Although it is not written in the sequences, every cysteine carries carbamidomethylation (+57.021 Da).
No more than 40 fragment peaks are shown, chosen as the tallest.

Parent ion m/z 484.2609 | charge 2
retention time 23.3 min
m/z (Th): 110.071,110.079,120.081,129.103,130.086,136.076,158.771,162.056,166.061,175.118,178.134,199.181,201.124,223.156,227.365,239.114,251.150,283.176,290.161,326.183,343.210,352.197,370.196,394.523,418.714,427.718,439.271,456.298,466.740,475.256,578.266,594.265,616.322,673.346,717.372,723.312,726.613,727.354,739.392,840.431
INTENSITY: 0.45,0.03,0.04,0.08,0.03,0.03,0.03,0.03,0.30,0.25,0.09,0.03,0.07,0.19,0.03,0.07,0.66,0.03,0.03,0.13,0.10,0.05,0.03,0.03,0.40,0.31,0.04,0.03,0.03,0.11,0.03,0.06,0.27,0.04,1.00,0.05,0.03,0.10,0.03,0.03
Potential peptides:
1. LHTCLPAR, firm, 99%
Elemental formula: C41H70N14O11S | Calculated monoisotopic mass: 966.5069 Da | Intensity explained: 76% | Bond coverage: 6 of 7 | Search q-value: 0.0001 | Protein's organism: Homo sapiens | Order not fixed by the main ion series: P6-A7
Peak annotations: 110.071 (immonium H); 175.118 (y1); 223.156 (a2); 239.114 (internal-HT); 251.150 (b2); 326.183 (y3-NH3); 343.210 (y3); 352.197 (b3); 418.714 (y7-H2O++); 427.718 (y7++); 439.271 (y4-NH3); 456.298 (y4); 475.256 (precursor-H2O++); 616.322 (y5); 717.372 (y6)

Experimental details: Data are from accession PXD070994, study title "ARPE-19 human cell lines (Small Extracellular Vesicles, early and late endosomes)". Material from Homo sapiens was analysed. Recorded for this sample: strain: ARPE-19; material: late endosomes; genotype: wild type. The digesting enzyme was trypsin. Mass spectrometer used: Q Exactive HF.